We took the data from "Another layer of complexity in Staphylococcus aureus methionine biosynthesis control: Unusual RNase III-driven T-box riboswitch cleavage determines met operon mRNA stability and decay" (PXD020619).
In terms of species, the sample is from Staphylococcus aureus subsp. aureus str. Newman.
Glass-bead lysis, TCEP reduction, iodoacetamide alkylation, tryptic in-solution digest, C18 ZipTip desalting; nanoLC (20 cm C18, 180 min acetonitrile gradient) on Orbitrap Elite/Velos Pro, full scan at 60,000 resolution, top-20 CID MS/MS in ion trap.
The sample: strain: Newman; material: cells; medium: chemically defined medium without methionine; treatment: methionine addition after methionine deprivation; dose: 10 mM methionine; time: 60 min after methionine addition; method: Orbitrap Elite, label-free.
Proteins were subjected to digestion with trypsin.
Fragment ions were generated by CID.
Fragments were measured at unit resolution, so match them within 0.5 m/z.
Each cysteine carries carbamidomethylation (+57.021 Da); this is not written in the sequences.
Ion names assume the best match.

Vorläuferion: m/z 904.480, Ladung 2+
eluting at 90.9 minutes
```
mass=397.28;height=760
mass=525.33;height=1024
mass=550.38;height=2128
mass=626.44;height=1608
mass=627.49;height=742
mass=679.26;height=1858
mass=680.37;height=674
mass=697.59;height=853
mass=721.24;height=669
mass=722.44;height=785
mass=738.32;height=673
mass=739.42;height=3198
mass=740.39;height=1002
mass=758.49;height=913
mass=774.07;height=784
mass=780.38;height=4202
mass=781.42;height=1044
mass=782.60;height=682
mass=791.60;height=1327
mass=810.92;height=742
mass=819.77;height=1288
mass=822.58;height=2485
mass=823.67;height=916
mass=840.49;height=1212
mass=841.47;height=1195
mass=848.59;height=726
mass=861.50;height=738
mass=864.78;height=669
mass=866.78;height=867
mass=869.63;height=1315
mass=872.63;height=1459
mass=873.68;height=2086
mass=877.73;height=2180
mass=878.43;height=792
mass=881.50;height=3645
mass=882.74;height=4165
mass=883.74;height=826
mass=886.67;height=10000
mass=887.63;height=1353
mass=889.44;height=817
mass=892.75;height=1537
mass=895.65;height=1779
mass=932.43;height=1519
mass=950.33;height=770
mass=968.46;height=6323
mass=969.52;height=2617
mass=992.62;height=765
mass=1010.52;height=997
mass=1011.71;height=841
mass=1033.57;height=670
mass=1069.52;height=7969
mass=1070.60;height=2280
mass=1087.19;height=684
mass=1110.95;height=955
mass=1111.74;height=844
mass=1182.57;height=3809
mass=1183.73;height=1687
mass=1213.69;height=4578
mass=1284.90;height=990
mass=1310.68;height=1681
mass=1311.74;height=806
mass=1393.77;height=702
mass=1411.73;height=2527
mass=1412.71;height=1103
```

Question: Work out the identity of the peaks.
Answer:
| m/z | ion |
|---|---|
| 397.28 | b4 |
| 550.38 | y4 |
| 626.44 | b6 |
| 627.49 | b6 isotope |
| 679.26 | y5 |
| 680.37 | y5 isotope |
| 722.44 | b7-NH3 |
| 739.42 | b7 |
| 740.39 | b7 isotope |
| 780.38 | y6 |
| 781.42 | y6 isotope |
| 791.60 | y14^2+ |
| 822.58 | b8-H2O |
| 823.67 | b8-H2O isotope |
| 840.49 | b8 |
| 881.50 | y7 |
| 895.65 | prec-H2O^2+ |
| 950.33 | y8-H2O |
| 968.46 | y8 |
| 969.52 | y8 isotope |
| 1010.52 | b10-H2O |
| 1069.52 | y9 |
| 1070.60 | y9 isotope |
| 1182.57 | y10 |
| 1183.73 | y10 isotope |
| 1310.68 | y11 |
| 1311.74 | y11 isotope |
| 1393.77 | y12-H2O |
| 1411.73 | y12 |
| 1412.71 | y12 isotope |

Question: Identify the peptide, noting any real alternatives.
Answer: IIAVTQLTSTTEDM(ox)LR (prob. 99%)

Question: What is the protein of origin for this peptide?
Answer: Orotidine 5'-phosphate decarboxylase (pyrF, A6QGA5), residues 110 to 125.